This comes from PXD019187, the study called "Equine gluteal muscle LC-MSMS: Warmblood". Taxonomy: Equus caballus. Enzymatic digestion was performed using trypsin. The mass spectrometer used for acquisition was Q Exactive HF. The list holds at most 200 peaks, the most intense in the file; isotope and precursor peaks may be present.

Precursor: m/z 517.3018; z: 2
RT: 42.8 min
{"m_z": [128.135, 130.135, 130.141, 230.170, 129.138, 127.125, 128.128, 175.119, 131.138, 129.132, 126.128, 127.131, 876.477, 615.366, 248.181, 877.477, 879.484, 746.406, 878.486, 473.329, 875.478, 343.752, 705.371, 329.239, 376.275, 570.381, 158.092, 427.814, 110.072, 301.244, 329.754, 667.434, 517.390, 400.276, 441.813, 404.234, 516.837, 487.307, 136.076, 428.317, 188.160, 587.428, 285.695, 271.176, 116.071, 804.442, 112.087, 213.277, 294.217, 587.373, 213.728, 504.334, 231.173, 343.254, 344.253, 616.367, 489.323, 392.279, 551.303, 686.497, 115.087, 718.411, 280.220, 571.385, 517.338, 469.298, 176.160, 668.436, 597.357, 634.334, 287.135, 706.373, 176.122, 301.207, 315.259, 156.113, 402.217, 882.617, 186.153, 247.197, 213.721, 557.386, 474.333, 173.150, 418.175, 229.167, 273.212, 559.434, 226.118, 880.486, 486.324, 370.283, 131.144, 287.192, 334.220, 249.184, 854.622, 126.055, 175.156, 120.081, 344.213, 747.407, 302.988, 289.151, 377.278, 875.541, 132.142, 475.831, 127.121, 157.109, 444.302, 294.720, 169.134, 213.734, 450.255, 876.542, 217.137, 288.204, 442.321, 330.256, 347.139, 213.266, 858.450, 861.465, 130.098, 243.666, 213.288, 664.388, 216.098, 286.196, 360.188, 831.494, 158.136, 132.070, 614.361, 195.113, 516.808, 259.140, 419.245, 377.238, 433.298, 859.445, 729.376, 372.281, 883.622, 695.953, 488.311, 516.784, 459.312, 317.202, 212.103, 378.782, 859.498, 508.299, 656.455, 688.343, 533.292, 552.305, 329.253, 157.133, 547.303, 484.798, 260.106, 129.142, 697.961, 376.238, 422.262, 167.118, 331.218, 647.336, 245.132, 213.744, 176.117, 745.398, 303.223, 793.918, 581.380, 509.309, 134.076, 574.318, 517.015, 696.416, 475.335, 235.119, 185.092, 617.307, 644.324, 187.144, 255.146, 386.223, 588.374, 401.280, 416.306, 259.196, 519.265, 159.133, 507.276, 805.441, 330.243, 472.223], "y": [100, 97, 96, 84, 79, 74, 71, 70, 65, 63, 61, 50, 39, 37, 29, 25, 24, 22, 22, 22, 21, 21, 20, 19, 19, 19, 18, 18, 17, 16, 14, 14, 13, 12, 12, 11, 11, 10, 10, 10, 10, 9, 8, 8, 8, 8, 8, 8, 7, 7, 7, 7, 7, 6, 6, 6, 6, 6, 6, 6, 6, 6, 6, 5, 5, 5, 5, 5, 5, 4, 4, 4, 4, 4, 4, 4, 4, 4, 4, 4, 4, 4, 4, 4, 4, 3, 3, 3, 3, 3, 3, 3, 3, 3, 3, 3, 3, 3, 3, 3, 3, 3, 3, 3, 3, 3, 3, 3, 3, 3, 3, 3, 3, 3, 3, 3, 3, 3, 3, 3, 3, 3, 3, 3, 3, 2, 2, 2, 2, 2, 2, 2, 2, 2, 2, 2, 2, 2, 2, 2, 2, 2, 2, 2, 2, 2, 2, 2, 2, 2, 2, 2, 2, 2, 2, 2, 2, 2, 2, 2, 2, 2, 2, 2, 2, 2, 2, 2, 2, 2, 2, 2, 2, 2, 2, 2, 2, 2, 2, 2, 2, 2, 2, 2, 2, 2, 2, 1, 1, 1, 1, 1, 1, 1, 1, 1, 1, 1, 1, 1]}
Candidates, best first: {"(tmt)-VASQMLR": "high, 99%"}
Mods: a TMT 6/10/11-plex tag on the N-terminus
Elemental formula: C41[13C]4H81N12[15N]O12S
Calculated mass: 1032.5953 Da
Precursor error: -6.0 ppm
Matched intensity: 61%
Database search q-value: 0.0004
Taxon: Equus caballus
Observed mass: 1032.589 Da
What each peak is:
175.119	y1
288.204	y2
419.245	y3
547.303	y4
634.334	y5
705.371	y6
329.239	b1
400.276	b2
487.307	b3
615.366	b4
746.406	b5
859.498	b6
157.109	y1-H2O
158.092	y1-NH3
271.176	y2-NH3
402.217	y3-NH3
617.307	y5-NH3
688.343	y6-NH3
469.298	b3-H2O
597.357	b4-H2O
729.376	b5-NH3
301.244	a1
372.281	a2
459.312	a3
587.373	a4
718.411	a5
831.494	a6
508.299	prec-H2O++
287.135	ASQ internal
347.139	SQM internal
418.175	ASQM internal
112.087	imm. R-NH3
230.170	intact tag
126.128	tag reporter
127.121	tag reporter
127.125	tag reporter
127.131	tag reporter
128.128	tag reporter
128.135	tag reporter
129.132	tag reporter
129.138	tag reporter
129.142	tag reporter
130.135	tag reporter
130.141	tag reporter
131.138	tag reporter
131.144	tag reporter
132.142	tag reporter iso1
176.122	y1 iso1
231.173	intact tag iso1
330.243	b1 iso1
401.280	b2 iso1
488.311	b3 iso1
588.374	a4 iso1
616.367	b4 iso1
706.373	y6 iso1
747.407	b5 iso1